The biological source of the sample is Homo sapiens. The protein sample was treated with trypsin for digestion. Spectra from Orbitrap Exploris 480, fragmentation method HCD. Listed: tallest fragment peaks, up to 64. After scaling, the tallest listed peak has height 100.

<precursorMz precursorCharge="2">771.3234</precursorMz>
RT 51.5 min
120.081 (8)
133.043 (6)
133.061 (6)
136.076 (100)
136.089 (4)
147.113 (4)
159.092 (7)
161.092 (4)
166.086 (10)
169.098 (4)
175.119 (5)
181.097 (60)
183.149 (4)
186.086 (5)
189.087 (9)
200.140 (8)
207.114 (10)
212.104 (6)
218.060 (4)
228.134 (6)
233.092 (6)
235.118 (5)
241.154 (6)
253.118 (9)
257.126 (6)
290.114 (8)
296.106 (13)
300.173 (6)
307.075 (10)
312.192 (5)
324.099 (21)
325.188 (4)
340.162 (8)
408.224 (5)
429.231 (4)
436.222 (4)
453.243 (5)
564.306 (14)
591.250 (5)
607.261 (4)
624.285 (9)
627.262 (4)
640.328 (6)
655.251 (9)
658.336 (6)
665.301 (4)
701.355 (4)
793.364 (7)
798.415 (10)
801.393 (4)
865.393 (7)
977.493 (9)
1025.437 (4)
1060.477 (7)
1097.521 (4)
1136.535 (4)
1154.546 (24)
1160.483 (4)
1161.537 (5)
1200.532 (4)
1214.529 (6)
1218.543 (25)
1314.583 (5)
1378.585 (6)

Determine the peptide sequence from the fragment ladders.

Precursor m/z = 771.3234, charge = 2+, neutral mass = 1540.632 Da.

y ladder, starting at 19.018 for water plus a proton, read from the C-terminus:
y1 166.086: +147.068 = F
y2 253.118: +87.032 = S
y 564.306: +311.188 = an open gap
y 701.355: +137.049 = H
y 798.415: +97.060 = P
y 1060.477: +262.062 = possibly D + M(+15.99), or M + M (order not shown)
y 1161.537: +101.060 = T
y 1218.543: +57.006 = G
y 1378.585: +160.042 = C(+57.02)
The gap from the last y ion to the whole peptide (MH+) is 163.05, which corresponds to Y

These singly charged ions give only part of the sequence: YC(cam)GT<262.062>PH<311.188>SF.

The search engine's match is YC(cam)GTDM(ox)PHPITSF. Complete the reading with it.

Gap 262.062 -> DM(ox) (262.062)
Gap 311.188 -> PIT (311.185)
Total: 1540.633 Da calculated, 1540.632 Da from the precursor.

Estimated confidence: 0.99
Fragment annotation: 136.08 is imm. Y, 1218.54 is y11, 1154.55 is y11-CH4SO, 324.10 is b2, 564.31 is y5, 296.11 is a2, 166.09 is y1, 798.42 is y7, 253.12 is y2, 120.08 is imm. F, 1060.48 is y9, 133.04 is imm. C(cam), 1378.59 is y12, 1314.58 is y12-CH4SO, 1161.54 is y10, 312.19 is int PIT, 701.36 is y6, 1097.52 is y10-CH4SO, 1200.53 is y11-H2O